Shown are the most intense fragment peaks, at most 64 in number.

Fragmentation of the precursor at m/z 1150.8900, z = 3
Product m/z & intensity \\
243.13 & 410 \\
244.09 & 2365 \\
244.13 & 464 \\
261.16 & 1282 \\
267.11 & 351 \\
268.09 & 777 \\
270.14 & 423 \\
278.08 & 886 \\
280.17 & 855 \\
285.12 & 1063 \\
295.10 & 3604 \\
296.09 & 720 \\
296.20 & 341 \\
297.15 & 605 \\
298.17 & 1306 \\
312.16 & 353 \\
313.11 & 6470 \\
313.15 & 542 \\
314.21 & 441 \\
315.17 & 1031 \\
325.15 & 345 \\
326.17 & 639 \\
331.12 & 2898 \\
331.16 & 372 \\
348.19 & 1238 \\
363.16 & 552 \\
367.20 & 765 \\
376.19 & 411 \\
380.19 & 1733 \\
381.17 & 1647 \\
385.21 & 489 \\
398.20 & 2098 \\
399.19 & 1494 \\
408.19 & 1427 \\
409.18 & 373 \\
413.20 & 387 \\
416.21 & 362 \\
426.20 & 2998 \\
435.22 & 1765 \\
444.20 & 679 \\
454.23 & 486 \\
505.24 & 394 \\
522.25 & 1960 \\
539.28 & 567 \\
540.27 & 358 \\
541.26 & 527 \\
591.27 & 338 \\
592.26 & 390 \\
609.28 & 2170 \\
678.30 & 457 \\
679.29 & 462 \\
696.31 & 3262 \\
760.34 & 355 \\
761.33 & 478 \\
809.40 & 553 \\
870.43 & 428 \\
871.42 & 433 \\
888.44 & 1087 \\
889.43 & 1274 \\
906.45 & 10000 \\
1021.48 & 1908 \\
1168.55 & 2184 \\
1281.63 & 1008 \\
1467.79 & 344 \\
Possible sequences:
1. FNAGAM[+15.9949]ENWGLVTYRENSLLFDPLSSSSSNK [probable]
Modifications: oxidation on M6; Formula: C151H228N40O51S; Error: +8.2 ppm; Bonds covered: 11 of 30; Source protein: Aminopeptidase N (ANPEP, P15144); Observed mass: 3449.648 Da
Peak identities:
244.09: int EN
244.13: y(2)-17
261.16: y(2)
280.17: int PLS-18
296.20: int LVT-18
297.15: int NSL-18
298.17: int PLS
313.11: int ENS-18
314.21: int LVT
315.17: int NSL
326.17: int DPL
331.12: int ENS
331.16: y(3)-17
348.19: y(3)
376.19: int LFD
385.21: int PLSS
413.20: int DPLS
435.22: y(4)
522.25: y(5)
591.27: y(6)-18
609.28: y(6)
678.30: y(7)-18
696.31: y(7)
809.40: y(8)
888.44: y(9)-18
889.43: y(9)-17
906.45: y(9)
1021.48: y(10)
1168.55: y(11)
1281.63: y(12)

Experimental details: The biological material was derived from Homo sapiens. Sample details: material: urinary exosomes. Precursor fragmentation: HCD.